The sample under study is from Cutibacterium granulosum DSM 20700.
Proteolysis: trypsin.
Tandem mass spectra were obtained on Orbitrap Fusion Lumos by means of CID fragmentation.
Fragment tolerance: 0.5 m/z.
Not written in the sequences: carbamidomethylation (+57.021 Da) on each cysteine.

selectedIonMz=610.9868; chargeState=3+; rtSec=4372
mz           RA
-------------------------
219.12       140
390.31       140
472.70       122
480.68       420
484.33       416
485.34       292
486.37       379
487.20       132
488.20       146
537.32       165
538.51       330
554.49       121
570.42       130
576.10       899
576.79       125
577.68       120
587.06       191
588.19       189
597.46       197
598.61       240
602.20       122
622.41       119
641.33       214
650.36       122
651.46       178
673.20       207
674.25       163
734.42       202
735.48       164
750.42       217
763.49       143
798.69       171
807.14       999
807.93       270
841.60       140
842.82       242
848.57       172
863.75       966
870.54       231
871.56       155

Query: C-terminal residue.
S (serine).

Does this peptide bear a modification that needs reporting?
Nope.

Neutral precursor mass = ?
Neutral mass = 3 × (m/z − 1.00728) = 1829.939 Da.

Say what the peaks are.
219.12,y2
842.82,y16++
537.32,b10++
587.06,b11++
622.41,b12++
750.42,b14++
807.14,b15++
863.75,b16++
570.42,y5-H2O
641.33,y6-H2O

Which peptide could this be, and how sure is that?
* FGMTAEHVVTVAQQLLS, 99%

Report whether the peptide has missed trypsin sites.
No missed sites.

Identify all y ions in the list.
y2 and y16.

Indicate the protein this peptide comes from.
Transketolase (H641_07617, U1GFP6), residues 670 to 686 (shared; other genes: 1).

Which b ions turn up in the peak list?
b10, b11, b12, b14, b15 and b16.